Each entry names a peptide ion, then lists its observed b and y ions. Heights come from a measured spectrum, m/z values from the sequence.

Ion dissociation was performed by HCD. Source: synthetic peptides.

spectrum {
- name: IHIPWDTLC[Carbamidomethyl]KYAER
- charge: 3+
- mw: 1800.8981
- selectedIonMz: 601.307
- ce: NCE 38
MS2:
175.12 18 (y1)
251.15 100 (b2)
304.16 2 (y2)
333.68 1 (y5++)
364.23 34 (b3)
375.20 9 (y3)
413.70 5 (y6++)
470.24 2 (y7++)
520.76 5 (y8++)
538.26 23 (y4)
578.28 4 (y9++)
666.36 17 (y5)
671.32 12 (y10++)
719.84 28 (y11++)
762.39 2 (b6)
776.38 2 (y12++)
826.39 34 (y6)
863.44 1 (b7)
939.47 13 (y7)
976.53 1 (b8)
1040.52 19 (y8)
1155.55 36 (y9)
1341.63 13 (y10)
1438.68 3 (y11)
}

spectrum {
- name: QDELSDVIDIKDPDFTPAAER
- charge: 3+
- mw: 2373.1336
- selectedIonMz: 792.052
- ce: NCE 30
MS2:
175.12 10 (y1)
244.09 12 (b2)
272.15 8 (y5++)
304.16 3 (y2)
322.67 2 (y6++)
373.14 9 (b3)
375.20 3 (y3)
446.24 4 (y4)
486.22 18 (b4)
502.25 10 (y9++)
543.29 49 (y5)
559.76 3 (y10++)
623.81 19 (y11++)
644.34 19 (y6)
680.35 19 (y12++)
686.34 7 (b12++)
688.28 1 (b6)
737.86 13 (y13++)
791.40 43 (y7)
906.43 8 (y8)
944.97 24 (y17++)
1000.48 6 (b18++)
1003.48 100 (y9)
1015.46 7 (b9)
1118.51 39 (y10)
1246.61 22 (y11)
1359.69 8 (y12)
1371.66 4 (b12)
1474.72 8 (y13)
}

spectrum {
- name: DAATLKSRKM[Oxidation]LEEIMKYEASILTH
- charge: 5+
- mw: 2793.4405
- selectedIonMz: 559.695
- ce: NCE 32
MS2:
156.08 100 (y1)
185.61 3 (y3++)
187.07 34 (b2)
257.12 40 (y2)
258.11 5 (b3)
370.21 48 (y3)
483.29 19 (y4)
531.28 4 (y9++)
559.80 8 (b10++)
570.32 21 (y5)
596.81 3 (y10++)
641.36 16 (y6)
653.35 48 (y11++)
703.37 5 (y17+++)
732.38 12 (y18+++)
742.38 7 (b19+++)
745.39 4 (b13++)
770.40 10 (y7)
771.39 10 (b20+++)
801.93 5 (b14++)
867.45 14 (b15++)
}

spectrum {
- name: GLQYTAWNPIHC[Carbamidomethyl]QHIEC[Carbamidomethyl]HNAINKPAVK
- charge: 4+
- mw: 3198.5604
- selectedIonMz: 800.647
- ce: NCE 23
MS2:
147.11 8 (y1)
171.11 27 (b2)
299.17 50 (b3)
414.27 8 (y4)
462.23 8 (b4)
563.28 8 (b5)
626.33 4 (y11++)
634.32 5 (b6)
656.41 3 (y6)
686.00 5 (y17+++)
723.70 3 (y18+++)
756.05 35 (y19+++)
794.06 30 (y20+++)
820.40 6 (b7)
840.53 5 (y8)
853.90 3 (b14++)
856.09 56 (y21+++)
879.77 60 (y22+++)
913.45 83 (y23+++)
954.57 4 (y9)
959.97 5 (y16++)
961.79 9 (b24+++)
967.81 100 (y24+++)
985.47 7 (b25+++)
1010.49 22 (y25+++)
1028.50 17 (y17++)
1133.57 13 (y19++)
}

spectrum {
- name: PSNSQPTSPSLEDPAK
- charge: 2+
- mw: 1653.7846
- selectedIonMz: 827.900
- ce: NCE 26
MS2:
147.11 2 (y1)
185.09 2 (b2)
218.15 1 (y2)
299.14 9 (b3)
315.20 22 (y3)
386.17 9 (b4)
430.23 6 (y4)
514.23 41 (b5)
559.27 2 (y5)
571.29 2 (y11++)
611.28 2 (b6)
635.32 1 (y12++)
672.36 1 (y6)
712.33 3 (b7)
735.86 1 (y14++)
759.39 1 (y7)
779.37 2 (y15++)
799.36 6 (b8)
856.44 18 (y8)
943.47 6 (y9)
1044.52 4 (y10)
1141.57 100 (y11)
1225.57 3 (b12)
1269.63 3 (y12)
1340.60 8 (b13)
1356.66 4 (y13)
1470.71 1 (y14)
}

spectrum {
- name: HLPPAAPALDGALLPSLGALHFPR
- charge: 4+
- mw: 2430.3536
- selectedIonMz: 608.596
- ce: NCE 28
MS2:
251.15 10 (b2)
272.17 8 (y2)
294.17 4 (b6++)
342.70 30 (b7++)
348.20 1 (b3)
365.54 3 (y10+++)
378.21 25 (b8++)
399.22 2 (y7++)
419.24 8 (y3)
434.76 11 (b9++)
455.77 3 (y8++)
492.27 3 (b10++)
499.28 3 (y9++)
516.29 14 (b5)
520.78 17 (b11++)
547.81 100 (y10++)
556.30 17 (b12++)
556.30 17 (y4)
583.33 3 (y17+++)
587.33 85 (b6)
604.35 39 (y11++)
612.84 5 (b13++)
615.68 42 (y18+++)
639.36 2 (y19+++)
660.89 22 (y12++)
669.38 5 (b14++)
669.38 5 (y5)
696.41 7 (y13++)
724.92 27 (y14++)
740.42 2 (y6)
755.42 39 (b8)
782.44 35 (y15++)
797.44 11 (y7)
838.98 11 (y16++)
868.50 3 (b9)
874.50 5 (y17++)
910.53 3 (y8)
923.02 4 (y18++)
997.56 4 (y9)
1040.55 3 (b11)
1094.61 37 (y10)
1111.59 6 (b12)
}

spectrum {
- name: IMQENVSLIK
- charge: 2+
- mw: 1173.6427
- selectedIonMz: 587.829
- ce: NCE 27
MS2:
147.11 31 (y1)
245.13 22 (b2)
260.20 13 (y2)
373.19 8 (b3)
460.31 16 (y4)
465.77 21 (y8++)
531.29 35 (y9++)
715.34 6 (b6)
802.47 37 (y7)
930.53 100 (y8)
1061.57 37 (y9)
}